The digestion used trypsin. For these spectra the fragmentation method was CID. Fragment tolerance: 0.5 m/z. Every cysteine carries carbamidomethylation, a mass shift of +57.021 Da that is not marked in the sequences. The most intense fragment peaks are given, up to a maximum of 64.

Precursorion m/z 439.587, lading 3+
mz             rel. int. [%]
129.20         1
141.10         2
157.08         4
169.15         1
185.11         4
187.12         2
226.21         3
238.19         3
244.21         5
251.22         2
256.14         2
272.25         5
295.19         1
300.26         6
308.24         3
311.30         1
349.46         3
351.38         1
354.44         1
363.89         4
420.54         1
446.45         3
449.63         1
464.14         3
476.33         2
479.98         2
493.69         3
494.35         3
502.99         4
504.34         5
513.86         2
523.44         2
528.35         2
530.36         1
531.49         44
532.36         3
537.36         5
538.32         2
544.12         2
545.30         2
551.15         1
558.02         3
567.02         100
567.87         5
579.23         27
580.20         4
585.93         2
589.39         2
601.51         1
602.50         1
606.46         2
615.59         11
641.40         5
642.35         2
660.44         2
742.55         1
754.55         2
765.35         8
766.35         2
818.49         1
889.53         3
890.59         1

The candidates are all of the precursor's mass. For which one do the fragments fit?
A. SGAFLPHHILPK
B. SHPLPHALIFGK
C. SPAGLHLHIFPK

C, which is SPAGLHLHIFPK.

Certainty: 99%
Marked peaks: y2 at 244.21 | y4 at 504.34 | y5 at 641.40 | y7^2 at 446.45 | y8^2 at 502.99 | y9^2 at 531.49 | y10^2 at 567.02 | y11^2 at 615.59 | b2 at 185.11 | b10^2 at 537.36 | b11^2 at 585.93 | y2-H2O at 226.21 | b3-H2O at 238.19 | b6-H2O at 545.30 | y5+i at 642.35